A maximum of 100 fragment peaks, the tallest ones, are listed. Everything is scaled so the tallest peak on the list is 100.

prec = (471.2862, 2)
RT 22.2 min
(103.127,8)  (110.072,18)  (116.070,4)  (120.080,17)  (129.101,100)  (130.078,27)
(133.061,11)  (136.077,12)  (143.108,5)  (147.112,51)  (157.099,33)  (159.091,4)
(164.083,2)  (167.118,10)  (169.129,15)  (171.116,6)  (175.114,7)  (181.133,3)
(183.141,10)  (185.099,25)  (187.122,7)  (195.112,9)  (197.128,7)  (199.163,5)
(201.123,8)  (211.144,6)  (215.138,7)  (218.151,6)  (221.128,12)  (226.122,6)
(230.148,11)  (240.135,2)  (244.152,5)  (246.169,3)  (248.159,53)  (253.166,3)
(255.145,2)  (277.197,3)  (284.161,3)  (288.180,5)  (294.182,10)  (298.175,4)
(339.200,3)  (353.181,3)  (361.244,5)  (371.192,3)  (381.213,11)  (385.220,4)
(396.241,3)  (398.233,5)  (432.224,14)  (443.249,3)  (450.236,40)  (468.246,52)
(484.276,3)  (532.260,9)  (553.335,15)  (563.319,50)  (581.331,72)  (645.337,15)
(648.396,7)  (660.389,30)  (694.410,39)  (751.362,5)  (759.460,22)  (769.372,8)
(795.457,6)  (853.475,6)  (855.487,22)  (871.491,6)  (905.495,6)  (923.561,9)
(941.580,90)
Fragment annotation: 147.112 -> y1, 248.159 -> y2, 361.244 -> y3, 226.122 -> b2, 339.200 -> b3, 468.246 -> b4, 581.331 -> b5, 694.410 -> b6, 795.457 -> b7, 129.101 -> y1-H2O, 230.148 -> y2-H2O, 450.236 -> b4-H2O, 563.319 -> b5-H2O, 553.335 -> a5
Candidate sequences:
#1 (+26.02)-QALELLTK	less likely, 35%
#2 (+26.02)-QALELTLK	less likely, 10%
Precursor neutral mass: 940.558 Da

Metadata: Cleavage enzyme: trypsin.